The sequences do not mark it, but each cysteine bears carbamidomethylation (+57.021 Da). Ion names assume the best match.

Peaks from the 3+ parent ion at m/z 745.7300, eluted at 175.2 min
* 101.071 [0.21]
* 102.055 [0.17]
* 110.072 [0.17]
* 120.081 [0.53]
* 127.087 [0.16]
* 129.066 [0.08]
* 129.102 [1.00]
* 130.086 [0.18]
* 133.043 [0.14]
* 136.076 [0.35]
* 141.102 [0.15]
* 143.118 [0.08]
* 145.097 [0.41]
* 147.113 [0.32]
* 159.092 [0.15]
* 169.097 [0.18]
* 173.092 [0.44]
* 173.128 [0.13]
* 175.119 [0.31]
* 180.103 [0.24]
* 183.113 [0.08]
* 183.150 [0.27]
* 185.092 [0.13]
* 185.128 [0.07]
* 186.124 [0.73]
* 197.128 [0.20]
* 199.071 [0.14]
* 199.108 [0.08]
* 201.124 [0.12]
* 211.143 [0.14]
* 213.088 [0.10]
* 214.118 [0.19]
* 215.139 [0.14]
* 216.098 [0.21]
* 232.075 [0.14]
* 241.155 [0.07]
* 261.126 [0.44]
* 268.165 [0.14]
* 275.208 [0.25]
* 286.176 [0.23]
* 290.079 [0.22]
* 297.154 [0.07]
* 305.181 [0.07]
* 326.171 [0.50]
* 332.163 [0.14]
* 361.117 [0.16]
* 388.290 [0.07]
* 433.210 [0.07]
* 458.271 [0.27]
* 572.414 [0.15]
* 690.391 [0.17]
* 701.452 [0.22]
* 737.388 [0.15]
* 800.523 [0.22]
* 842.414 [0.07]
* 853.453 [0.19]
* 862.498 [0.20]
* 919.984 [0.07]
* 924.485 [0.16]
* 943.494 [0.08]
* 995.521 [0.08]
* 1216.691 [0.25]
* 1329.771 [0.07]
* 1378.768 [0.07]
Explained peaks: immonium E = 102.055, y1-18 = 129.102, y1-17 = 130.086, immonium C(cam) = 133.043, a2 = 145.097, y1 = 147.113, b2 = 173.092, b3-18 = 268.165, y2 = 275.208, b3 = 286.176, ALM(ox) internal = 332.163, ACE internal = 361.117, y3 = 388.290, b4 = 433.210, y5 = 572.414, y6 = 701.452, y7 = 800.523, y12 = 1216.691, y13 = 1329.771
Peptide: TALM(ox)LACEIGSSNAVEALIKK (0.99)
Modified residues: oxidation on M4
Elemental formula: C95H167N25O32S2
Monoisotopic mass: 2234.1650 Da
Precursor mass error: +1.4 ppm
Matched intensity: 36%
Bonds covered: 11 of 20
Protein: Ankycorbin (RAI14, Q9P0K7)
Taxon: Homo sapiens
Order not shown by the fragments: T1-A2, L5-E8, G10-A14, A17-L18

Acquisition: This one is from Homo sapiens. The sample: material: primary fibroblasts; treatment: untreated control; extract: nuclear protein fraction; method: LC-MS/MS Q Exactive, data-dependent, label-free. Peptides were generated by digestion with trypsin. Tandem mass spectra were obtained by HCD.